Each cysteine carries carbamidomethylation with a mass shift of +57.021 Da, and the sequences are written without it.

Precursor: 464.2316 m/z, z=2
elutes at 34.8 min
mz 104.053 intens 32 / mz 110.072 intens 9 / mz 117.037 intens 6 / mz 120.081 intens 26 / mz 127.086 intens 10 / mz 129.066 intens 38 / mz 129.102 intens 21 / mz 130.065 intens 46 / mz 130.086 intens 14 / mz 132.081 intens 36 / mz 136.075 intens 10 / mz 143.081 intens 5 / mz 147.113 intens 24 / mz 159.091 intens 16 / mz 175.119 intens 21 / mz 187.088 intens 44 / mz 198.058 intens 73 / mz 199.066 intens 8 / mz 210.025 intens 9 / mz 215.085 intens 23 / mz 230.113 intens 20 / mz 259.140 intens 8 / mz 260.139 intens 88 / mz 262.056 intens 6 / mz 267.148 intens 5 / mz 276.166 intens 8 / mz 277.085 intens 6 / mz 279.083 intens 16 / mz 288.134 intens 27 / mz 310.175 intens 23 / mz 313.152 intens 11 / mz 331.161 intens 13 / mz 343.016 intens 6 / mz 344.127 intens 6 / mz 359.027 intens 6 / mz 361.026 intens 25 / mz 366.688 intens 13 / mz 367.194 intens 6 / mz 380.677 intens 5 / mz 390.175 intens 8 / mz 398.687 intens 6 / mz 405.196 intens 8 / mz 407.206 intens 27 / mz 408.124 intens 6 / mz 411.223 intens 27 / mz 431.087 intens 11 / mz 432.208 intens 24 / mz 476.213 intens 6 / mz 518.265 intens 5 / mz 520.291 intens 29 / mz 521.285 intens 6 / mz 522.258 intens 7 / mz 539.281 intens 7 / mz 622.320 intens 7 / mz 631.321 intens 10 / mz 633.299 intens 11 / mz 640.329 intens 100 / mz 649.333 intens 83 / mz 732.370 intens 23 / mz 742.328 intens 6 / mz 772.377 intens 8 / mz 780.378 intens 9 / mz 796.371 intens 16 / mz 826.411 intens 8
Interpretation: TWTQTYK
How sure: 99%
Also possible: none close
Modified residues: none | Formula: C43H62N10O13 | Error: -1.2 ppm | Intensity explained: 33% | Bond coverage: 6 of 6 | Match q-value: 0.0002 | From protein: DNA topoisomerase 2-alpha (Top2a, Q01320) | Residues: 929-935 | Taxon: Mus musculus | Precursor neutral mass: 926.449 Da
Interpreted peaks:
ion	m/z
y5	640.329
a2	260.139
y3	411.223
b2	288.134
y1	147.113
y2	310.175
y1-H2O	129.102
immonium W	159.091
y1-NH3	130.086
internal TQT	331.161
internal TQT-H2O	313.152
immonium Y	136.075
y6	826.411
y6-NH3^2	405.196
y4-NH3	522.258
y5-H2O	622.320
y4	539.281
Apparently also in the isolation window: MM(ox)EIMTR/2 at m/z 464.21, with y1 175.119, y2 276.166, b2 279.083, y3 407.206, b3 408.124, y4 520.291, y5 649.333, y6 796.371

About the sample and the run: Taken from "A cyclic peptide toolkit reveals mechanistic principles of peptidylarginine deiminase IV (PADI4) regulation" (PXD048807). The sample was taken from Mus musculus. Recorded for this sample: strain: E14 mouse embryonic stem cells; material: cell lysate; genotype: stable expression of human PADI4; extract: cyclic peptide pull-down. Proteins were subjected to digestion with trypsin. Tandem mass spectra were obtained on Q Exactive by means of HCD fragmentation.